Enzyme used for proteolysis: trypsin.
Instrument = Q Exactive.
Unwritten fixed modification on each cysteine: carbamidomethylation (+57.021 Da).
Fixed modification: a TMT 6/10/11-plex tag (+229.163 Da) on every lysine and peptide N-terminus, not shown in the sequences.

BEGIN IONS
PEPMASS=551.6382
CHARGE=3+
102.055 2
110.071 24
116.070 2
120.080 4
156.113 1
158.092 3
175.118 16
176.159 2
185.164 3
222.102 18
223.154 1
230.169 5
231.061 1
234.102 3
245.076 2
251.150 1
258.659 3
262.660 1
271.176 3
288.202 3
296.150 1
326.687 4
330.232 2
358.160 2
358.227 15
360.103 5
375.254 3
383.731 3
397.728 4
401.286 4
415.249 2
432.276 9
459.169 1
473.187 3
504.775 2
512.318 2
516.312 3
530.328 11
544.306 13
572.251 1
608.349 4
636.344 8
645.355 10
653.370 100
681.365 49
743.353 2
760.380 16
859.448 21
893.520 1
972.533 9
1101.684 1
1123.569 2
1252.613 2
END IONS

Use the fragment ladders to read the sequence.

Neutral precursor mass: 1651.893 Da, from m/z 551.6382 at charge 3+.

y ions read from the C-terminal end; the starting point is water plus a proton (19.018):
y1 175.118: +156.100 = R
y2 288.202: +113.084 = L/I
y3 401.286: +113.084 = L/I
y4 530.328: +129.042 = E
y5 645.355: +115.027 = D
y6 760.380: +115.025 = D
y7 859.448: +99.068 = V
y8 972.533: +113.085 = L/I
Interval from the last y ion to the full peptide (MH+): 680.37 = a stretch of undetermined residues

The b series is read from the N-terminus and starts from a proton (1.007):
b1 358.227: +357.220 = Q with the terminal +229.16
b2 544.306: +186.079 = W
b3 681.365: +137.059 = H
b5 893.520: +212.155 = tentatively L/I + V, order unknown
b7 1123.569: +230.049 = a mass that would fit D + D
b8 1252.613: +129.044 = E
What is left from the last b ion to MH+ less water: 382.28 = a stretch of undetermined residues

The peptide that matches is QWHLVDDELLR, with a calculated mass of 1651.888 Da. The masses do not tell L from I, so that choice is not read from the ladders.

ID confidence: 0.99
Fragment ions:
102.055	imm. E
110.071	imm. H
158.092	y1-NH3
175.118	y1
223.154	HL-CO internal
230.169	whole tag
231.061	DD internal
245.076	DE internal
251.150	HL internal
271.176	y2-NH3
288.202	y2
330.232	a1
358.160	DEL internal
358.227	b1
360.103	DDE internal
397.728	b4(2+)
401.286	y3
459.169	VDDE internal
473.187	DDEL internal
504.775	b6(2+)
512.318	y4-H2O
516.312	a2
530.328	y4
544.306	b2
645.355	y5
653.370	a3
681.365	b3
743.353	y6-NH3
760.380	y6
859.448	y7
893.520	b5
972.533	y8
1123.569	b7
1252.613	b8